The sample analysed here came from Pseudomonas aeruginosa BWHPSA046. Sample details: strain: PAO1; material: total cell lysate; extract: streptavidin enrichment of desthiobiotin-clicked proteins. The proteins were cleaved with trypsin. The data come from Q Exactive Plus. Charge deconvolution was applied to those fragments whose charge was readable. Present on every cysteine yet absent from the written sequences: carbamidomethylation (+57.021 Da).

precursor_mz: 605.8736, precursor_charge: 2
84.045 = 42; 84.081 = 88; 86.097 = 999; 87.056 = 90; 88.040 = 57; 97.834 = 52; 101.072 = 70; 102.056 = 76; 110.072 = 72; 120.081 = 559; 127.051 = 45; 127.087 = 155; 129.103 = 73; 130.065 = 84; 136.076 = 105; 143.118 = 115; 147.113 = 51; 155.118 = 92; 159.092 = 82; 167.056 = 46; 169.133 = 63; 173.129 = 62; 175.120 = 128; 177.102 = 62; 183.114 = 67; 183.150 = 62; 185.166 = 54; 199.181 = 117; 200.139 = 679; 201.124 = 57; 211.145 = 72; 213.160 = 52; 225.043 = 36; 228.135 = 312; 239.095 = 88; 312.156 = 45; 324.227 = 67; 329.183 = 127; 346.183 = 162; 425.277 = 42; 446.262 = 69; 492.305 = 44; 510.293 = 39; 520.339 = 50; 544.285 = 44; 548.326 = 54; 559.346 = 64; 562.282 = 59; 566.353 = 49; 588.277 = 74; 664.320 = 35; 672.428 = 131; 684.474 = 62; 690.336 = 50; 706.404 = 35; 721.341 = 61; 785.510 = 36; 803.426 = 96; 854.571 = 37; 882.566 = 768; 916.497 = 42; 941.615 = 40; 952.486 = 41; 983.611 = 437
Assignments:
- y1, 147.113
- y4, 446.262
- y5, 559.346
- y6, 672.428
- y7, 785.510
- y8, 882.566
- y9, 983.611
- y9^2, 492.305
- b2, 228.135
- b3, 329.183
- y1-18, 129.103
- b3-17, 312.156
- a1, 87.056
- a2, 200.139
- PI-28 internal, 183.150
- PI internal, 211.145
- PIL internal, 324.227
- ITPI internal, 425.277
- PILIE internal, 566.353
- imm E-18, 84.045
- imm K-17, 84.081
- imm L/I, 86.097
- imm E, 102.056
Ranking:
1) NITPILIEGLK [near certain]
PTMs: none; Calculated mass: 1209.7333 Da; Error: -0.5 ppm; Matched intensity: 57%; Bond coverage: 7 of 10; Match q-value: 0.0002; Protein match: Glutamine--fructose-6-phosphate aminotransferase [isomerizing] (glmS, Q9HT25); Species: Pseudomonas aeruginosa